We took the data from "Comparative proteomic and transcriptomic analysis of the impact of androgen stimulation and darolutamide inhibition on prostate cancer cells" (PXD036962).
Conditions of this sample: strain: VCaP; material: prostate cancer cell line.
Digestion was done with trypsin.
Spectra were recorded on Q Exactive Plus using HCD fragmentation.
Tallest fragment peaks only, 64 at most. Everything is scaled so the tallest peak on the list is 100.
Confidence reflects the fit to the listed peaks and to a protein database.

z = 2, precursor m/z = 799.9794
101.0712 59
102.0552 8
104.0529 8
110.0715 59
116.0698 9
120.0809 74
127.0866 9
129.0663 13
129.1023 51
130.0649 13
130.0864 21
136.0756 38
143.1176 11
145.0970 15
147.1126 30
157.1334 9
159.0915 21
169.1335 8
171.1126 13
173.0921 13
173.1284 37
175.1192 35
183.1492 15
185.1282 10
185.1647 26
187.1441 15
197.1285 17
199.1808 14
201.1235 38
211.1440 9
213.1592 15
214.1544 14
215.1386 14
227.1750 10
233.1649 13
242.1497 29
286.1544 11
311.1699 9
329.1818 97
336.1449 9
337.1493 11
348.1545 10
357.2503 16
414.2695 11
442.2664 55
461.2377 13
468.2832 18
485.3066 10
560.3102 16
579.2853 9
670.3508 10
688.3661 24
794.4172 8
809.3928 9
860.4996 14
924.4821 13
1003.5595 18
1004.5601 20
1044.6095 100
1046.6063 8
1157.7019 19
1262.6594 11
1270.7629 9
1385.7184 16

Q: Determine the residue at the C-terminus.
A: Lysine, written K.

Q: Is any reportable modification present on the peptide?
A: None.

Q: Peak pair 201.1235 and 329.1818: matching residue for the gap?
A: The observed gap, 128.0583, agrees with the residue mass of glutamine (Q), 128.0586.

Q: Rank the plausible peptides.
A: SLQIIPSYLVQPLK
Reliability: 99%
Other possibilities: nothing close

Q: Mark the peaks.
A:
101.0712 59 Imm-Q
102.0552 8 ?
104.0529 8 ?
110.0715 59 ?
116.0698 9 ?
120.0809 74 ?
127.0866 9 ?
129.0663 13 ?
129.1023 51 y1-H2O
130.0649 13 ?
130.0864 21 y1-NH3
136.0756 38 Imm-Y
143.1176 11 ?
145.0970 15 ?
147.1126 30 y1
157.1334 9 ?
159.0915 21 ?
169.1335 8 ?
171.1126 13 ?
173.0921 13 ?
173.1284 37 a2
175.1192 35 ?
183.1492 15 ?
185.1282 10 ?
185.1647 26 ?
187.1441 15 ?
197.1285 17 ?
199.1808 14 ?
201.1235 38 b2
211.1440 9 ?
213.1592 15 ?
214.1544 14 ?
215.1386 14 ?
227.1750 10 ?
233.1649 13 ?
242.1497 29 ?
286.1544 11 ?
311.1699 9 b3-H2O
329.1818 97 b3
336.1449 9 ?
337.1493 11 ?
348.1545 10 int PSY
357.2503 16 y3
414.2695 11 a4
442.2664 55 b4
461.2377 13 int IPSY
468.2832 18 y4-NH3
485.3066 10 y4
560.3102 16 int PSYLV
579.2853 9 ?
670.3508 10 ?
688.3661 24 int PSYLVQ
794.4172 8 ?
809.3928 9 ?
860.4996 14 ?
924.4821 13 ?
1003.5595 18 ?
1004.5601 20 ?
1044.6095 100 y9
1046.6063 8 ?
1157.7019 19 y10
1262.6594 11 ?
1270.7629 9 ?
1385.7184 16 ?

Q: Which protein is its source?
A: Centrosomal protein of 104 kDa (CEP104, O60308), residues 563 to 576.